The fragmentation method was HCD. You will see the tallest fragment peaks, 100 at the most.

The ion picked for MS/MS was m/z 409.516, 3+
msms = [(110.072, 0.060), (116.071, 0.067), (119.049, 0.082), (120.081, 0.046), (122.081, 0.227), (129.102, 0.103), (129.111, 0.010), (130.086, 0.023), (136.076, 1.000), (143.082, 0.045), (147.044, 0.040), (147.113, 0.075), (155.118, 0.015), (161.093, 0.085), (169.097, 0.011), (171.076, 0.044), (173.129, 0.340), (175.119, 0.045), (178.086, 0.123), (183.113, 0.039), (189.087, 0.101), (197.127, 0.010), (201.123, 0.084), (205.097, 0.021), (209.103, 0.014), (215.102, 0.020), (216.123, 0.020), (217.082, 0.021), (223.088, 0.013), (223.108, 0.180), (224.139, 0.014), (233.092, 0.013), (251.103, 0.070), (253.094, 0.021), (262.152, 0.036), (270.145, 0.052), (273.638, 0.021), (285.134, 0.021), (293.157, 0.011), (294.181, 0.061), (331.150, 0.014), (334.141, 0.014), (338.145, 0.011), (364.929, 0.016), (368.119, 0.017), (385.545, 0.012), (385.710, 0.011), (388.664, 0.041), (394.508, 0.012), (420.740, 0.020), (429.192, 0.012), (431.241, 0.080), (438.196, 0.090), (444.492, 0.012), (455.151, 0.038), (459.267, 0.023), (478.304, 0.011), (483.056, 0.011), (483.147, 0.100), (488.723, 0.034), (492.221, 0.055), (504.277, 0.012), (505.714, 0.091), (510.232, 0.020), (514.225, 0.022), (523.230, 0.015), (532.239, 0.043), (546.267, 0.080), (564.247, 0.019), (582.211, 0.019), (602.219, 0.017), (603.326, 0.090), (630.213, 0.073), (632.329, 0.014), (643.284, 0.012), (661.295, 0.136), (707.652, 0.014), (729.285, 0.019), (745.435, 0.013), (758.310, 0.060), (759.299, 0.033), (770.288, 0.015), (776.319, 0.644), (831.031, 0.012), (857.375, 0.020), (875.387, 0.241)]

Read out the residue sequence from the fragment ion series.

The neutral mass of the precursor (m/z 409.516, 3+) is 1225.526 Da.

y ions, from the C-terminus, starting at water plus a proton (19.018):
y1 147.113: +128.095 = K
y2 294.181: +147.068 = F
y3 431.241: +137.060 = H
y4 546.267: +115.026 = D
y5 661.295: +115.028 = D
y6 776.319: +115.024 = D
y7 875.387: +99.068 = V
Mass difference, last y ion to MH+: 351.15 = an open gap

Result: {351.15}VDDDHFK, incomplete where a mass is shown.

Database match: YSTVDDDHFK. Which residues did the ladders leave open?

YST accounts for the 351.15 gap (calc. 351.143).
Peptide mass: 1225.525 Da (calculated).

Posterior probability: 0.99
Annotated peaks: imm H (110.072), imm F (120.081), y1-H2O (129.102), y1-NH3 (130.086), imm Y (136.076), y1 (147.113), internal ST-CO (161.093), internal ST-H2O (171.076), internal TV-CO (173.129), internal TV-H2O (183.113), internal ST (189.087), internal TV (201.123), internal VD (215.102), y3^2+ (216.123), a2 (223.108), b2-H2O (233.092), b2 (251.103), internal DH (253.094), y4^2+ (273.638), internal HF (285.134), y2 (294.181), y5^2+ (331.150), b3-H2O (334.141), internal DDH (368.119), y6^2+ (388.664), y7-H2O^2+ (429.192), y3 (431.241), y7^2+ (438.196), internal DDDH (483.147), y8^2+ (488.723), y9-H2O^2+ (523.230), y9^2+ (532.239), y4 (546.267), y5-H2O (643.284), y5 (661.295), y6-H2O (758.310), y6-NH3 (759.299), y6 (776.319), y7-H2O (857.375), y7 (875.387)